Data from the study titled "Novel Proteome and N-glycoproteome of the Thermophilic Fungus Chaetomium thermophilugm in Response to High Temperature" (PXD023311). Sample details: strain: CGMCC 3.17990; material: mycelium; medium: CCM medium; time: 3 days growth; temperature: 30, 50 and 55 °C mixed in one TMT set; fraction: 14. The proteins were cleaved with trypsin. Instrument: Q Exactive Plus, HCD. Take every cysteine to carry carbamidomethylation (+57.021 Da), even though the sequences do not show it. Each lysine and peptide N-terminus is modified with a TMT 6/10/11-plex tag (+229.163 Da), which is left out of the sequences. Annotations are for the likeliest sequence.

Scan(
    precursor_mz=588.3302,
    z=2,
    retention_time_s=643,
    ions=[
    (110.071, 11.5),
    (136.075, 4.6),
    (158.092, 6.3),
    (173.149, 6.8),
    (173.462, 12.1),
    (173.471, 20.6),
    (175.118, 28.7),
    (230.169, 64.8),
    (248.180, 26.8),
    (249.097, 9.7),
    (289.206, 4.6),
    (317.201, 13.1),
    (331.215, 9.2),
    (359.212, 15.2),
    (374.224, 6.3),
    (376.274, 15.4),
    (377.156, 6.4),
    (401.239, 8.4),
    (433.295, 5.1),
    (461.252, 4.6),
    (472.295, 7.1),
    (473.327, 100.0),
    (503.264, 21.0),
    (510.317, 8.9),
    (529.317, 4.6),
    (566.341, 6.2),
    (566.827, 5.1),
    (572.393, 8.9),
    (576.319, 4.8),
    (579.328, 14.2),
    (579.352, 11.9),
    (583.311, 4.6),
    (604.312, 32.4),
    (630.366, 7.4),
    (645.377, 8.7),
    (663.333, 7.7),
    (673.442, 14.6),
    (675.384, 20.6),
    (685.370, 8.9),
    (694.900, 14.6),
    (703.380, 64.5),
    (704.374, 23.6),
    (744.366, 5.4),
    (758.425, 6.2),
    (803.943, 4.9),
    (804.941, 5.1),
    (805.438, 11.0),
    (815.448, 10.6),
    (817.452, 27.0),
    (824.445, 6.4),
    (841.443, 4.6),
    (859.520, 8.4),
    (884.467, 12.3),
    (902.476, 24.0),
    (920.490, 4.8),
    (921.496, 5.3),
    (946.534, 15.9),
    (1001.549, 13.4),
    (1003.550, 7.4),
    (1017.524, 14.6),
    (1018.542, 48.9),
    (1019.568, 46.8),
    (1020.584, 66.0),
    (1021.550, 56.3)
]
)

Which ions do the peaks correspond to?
[(158.092, "y1-NH3"), (175.118, "y1"), (230.169, "intact tag"), (331.215, "a1"), (359.212, "b1"), (472.295, "b2"), (529.317, "b3"), (579.328, "precursor-H2O^2"), (630.366, "b4"), (704.374, "y7"), (758.425, "b5"), (815.448, "b6"), (817.452, "y8"), (884.467, "b7-H2O"), (902.476, "b7"), (1001.549, "b8")]

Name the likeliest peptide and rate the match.
ELGTQGSVR
ID confidence: 99%
Another precursor seems to contribute: SGETVPK (2+, m/z 588.36): b2 374.224, y1 376.274, y2 473.327, b3 503.264, y3 572.393, b4 604.312, y4 673.442, b5 703.380